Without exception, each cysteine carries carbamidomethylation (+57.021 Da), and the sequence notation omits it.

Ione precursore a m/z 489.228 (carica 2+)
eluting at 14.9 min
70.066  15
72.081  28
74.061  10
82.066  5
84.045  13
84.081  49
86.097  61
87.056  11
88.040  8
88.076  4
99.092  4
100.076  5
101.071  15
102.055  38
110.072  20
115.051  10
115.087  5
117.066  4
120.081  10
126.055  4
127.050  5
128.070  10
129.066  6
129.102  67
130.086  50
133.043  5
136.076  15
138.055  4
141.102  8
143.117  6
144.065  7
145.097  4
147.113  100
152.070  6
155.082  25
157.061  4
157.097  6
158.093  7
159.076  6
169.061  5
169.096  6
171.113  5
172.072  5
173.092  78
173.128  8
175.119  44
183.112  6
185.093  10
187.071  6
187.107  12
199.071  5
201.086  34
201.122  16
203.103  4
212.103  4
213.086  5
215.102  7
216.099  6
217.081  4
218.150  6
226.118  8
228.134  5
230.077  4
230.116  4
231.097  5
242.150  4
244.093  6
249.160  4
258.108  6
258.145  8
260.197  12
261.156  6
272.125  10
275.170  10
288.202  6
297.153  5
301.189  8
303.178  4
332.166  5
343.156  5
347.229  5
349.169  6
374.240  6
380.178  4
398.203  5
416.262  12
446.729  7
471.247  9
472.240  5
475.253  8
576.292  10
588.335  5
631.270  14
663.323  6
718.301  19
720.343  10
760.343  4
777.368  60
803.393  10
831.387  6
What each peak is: [(84.045, "imm(E-H2O)"), (86.097, "imm(L/I)"), (101.071, "imm(Q)"), (102.055, "imm(E)"), (133.043, "imm(C(cam))"), (158.093, "y_1-NH3"), (173.092, "a_2"), (175.119, "y_1"), (201.086, "b_2"), (230.116, "a_3"), (244.093, "internal EGG"), (258.108, "b_3"), (288.202, "y_2"), (332.166, "y_5++"), (380.178, "y_7-H2O++"), (416.262, "y_3"), (576.292, "y_4"), (663.323, "y_5"), (720.343, "y_6"), (760.343, "y_7-NH3"), (777.368, "y_7")]
Top hit: AEGGSCQLR
P(correct): 99%
Theoretical neutral mass: 976.4396 Da
Bonds covered: 7 of 8
Protein: Probable-ribose 5-phosphate isomerase (rpia-1, P41994)
Location: 168-176
Neutral mass: 976.441 Da
Stretches of unproven order: A1-E2

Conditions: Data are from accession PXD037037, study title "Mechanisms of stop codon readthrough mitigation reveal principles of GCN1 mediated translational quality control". Species listed for the study: Caenorhabditis elegans and Homo sapiens. Proteolytic enzyme: trypsin. Mass spectrometer Q Exactive HF, fragmentation HCD.